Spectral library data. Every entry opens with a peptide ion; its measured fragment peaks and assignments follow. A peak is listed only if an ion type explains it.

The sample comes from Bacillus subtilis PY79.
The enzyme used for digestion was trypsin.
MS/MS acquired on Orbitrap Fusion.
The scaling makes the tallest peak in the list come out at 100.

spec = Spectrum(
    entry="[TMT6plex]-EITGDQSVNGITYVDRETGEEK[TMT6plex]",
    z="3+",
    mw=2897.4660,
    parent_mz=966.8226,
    peakList=[
    (136.076,14,"Y immonium"),
    (230.171,87,"tag ion"),
    (331.219,26,"a1"),
    (359.214,73,"b1"),
    (376.277,36,"y1"),
    (444.303,14,"a2"),
    (472.298,30,"b2"),
    (505.320,15,"y2"),
    (573.346,17,"b3"),
    (630.369,8,"b4"),
    (691.385,13,"y4"),
    (745.395,61,"b5"),
    (792.433,16,"y5"),
    (873.454,23,"b6"),
    (932.488,8,"a7"),
    (942.476,16,"b7-H2O"),
    (960.487,29,"b7"),
    (1031.558,6,"a8"),
    (1041.546,6,"b8-H2O"),
    (1059.556,17,"b8"),
    (1077.574,49,"y7"),
    (1555.797,5,"y11"),
    (1708.876,7,"y13-NH3"),
    (1725.890,100,"y13"),
    (2326.135,5,"y19")
]
)
Confidence: 90%